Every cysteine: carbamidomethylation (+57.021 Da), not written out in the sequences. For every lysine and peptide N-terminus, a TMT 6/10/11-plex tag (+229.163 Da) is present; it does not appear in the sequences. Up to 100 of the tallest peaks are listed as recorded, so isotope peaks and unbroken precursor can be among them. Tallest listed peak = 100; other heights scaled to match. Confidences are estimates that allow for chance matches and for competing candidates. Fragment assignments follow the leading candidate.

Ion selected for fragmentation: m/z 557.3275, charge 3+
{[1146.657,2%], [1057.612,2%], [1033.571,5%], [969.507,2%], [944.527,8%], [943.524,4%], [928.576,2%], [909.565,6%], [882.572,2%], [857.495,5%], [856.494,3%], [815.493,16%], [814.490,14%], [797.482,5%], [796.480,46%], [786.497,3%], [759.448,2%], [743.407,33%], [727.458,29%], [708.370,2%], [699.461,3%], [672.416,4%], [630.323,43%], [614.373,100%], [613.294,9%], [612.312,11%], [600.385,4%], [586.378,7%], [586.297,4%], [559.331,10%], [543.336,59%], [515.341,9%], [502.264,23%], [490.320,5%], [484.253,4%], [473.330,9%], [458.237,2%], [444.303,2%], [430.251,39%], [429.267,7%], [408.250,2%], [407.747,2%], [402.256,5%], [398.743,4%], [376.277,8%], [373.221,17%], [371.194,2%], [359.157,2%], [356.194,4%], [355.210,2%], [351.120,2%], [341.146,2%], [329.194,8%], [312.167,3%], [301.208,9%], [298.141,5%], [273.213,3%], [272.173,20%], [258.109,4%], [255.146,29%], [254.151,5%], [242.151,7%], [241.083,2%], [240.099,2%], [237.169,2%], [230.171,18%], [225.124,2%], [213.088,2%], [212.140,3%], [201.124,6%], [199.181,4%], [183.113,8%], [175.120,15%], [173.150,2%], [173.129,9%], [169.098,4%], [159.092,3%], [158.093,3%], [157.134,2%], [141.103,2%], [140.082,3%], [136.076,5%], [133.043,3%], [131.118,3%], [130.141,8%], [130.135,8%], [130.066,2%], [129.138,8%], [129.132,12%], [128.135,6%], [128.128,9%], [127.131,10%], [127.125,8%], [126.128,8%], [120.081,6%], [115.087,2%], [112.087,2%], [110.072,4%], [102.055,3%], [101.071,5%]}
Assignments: 101.07 [Q immonium]; 102.06 [E immonium]; 112.09 [R-NH3 immonium]; 126.13 [reporter]; 127.13 [reporter]; 127.13 [reporter]; 128.13 [reporter]; 128.14 [reporter]; 129.13 [reporter]; 129.14 [reporter]; 130.14 [reporter]; 130.14 [reporter]; 158.09 [y1-NH3]; 173.13 [int LS-CO]; 175.12 [y1]; 183.11 [int LS-H2O]; 201.12 [int LS]; 230.17 [tag ion]; 240.10 [int QE-H2O]; 242.15 [int LQ]; 255.15 [y2-NH3]; 258.11 [int QE]; 272.17 [y2]; 273.21 [a1]; 301.21 [b1]; 341.15 [int QET-H2O]; 355.21 [y3-H2O]; 356.19 [y3-NH3]; 359.16 [int QET]; 371.19 [int LQE]; 373.22 [y3]; 402.26 [a2]; 430.25 [b2]; 484.25 [y4-H2O]; 502.26 [y4]; 515.34 [a3]; 543.34 [b3]; 586.38 [a4]; 612.31 [y5-H2O]; 613.29 [y5-NH3]; 614.37 [b4]; 630.32 [y5]; 699.46 [a5]; 727.46 [b5]; 743.41 [y6]; 786.50 [a6]; 796.48 [b6-H2O]; 797.48 [b6-H2O M+1]; 814.49 [b6]; 856.49 [y7]; 909.57 [b7-H2O]; 943.52 [y8]
Best match: AELALSLLQETPR, 99%
PTMs: only the fixed ones | Formula: C71[13C]4H129N18[15N]O23 | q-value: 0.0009 | Taxon: Homo sapiens | Observed mass: 1668.961 Da | Stretches of unproven order: none

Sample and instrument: Origin (species): Homo sapiens. Sample details: strain: iPSC line with NKX2-1 GFP and SFTPC tdTomato reporters; material: iPSC-derived alveolar epithelial type 2 cells; genotype: doxycycline-inducible KRAS G12D in AAVS1; extract: whole proteome; tmt mix: doxycycline vs vehicle. Digestion: trypsin. Data acquired on Q Exactive HF-X. Note that fragments of known charge are reported as if singly charged.